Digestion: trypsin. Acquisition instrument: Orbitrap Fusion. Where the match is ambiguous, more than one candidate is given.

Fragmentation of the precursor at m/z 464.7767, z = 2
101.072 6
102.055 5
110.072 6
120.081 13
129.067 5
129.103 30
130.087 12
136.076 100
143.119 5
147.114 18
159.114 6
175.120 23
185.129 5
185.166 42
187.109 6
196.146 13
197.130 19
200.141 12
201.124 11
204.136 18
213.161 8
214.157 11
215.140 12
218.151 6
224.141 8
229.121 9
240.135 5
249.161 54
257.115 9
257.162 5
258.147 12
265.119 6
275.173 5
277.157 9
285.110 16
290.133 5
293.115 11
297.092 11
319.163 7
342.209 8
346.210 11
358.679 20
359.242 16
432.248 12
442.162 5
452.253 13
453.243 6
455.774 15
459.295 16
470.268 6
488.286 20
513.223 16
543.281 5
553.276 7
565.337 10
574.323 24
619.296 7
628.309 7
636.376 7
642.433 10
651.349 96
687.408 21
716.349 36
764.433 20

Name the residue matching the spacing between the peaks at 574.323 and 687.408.
The step is 113.085; leucine or isoleucine (L/I) has residue mass 113.084 and matches it.

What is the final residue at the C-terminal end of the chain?
K, that is, lysine.

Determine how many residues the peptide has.
8 residues long.

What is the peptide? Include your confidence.
1. QLLDLAQK	99%

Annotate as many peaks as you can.
y1 (147.114), y2 (275.173), y3 (346.210), y4 (459.295), y5 (574.323), y6 (687.408), b4 (470.268), y1-H2O (129.103), y1-NH3 (130.087), y2-H2O (257.162), y2-NH3 (258.147), b2-H2O (224.141), b4-H2O (452.253), b5-H2O (565.337), b6-H2O (636.376), b7-H2O (764.433), a1 (101.072), a2 (214.157), precursor-H2O^2 (455.774)

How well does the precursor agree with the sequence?
Theoretical m/z 464.7767; mass error -0.1 ppm.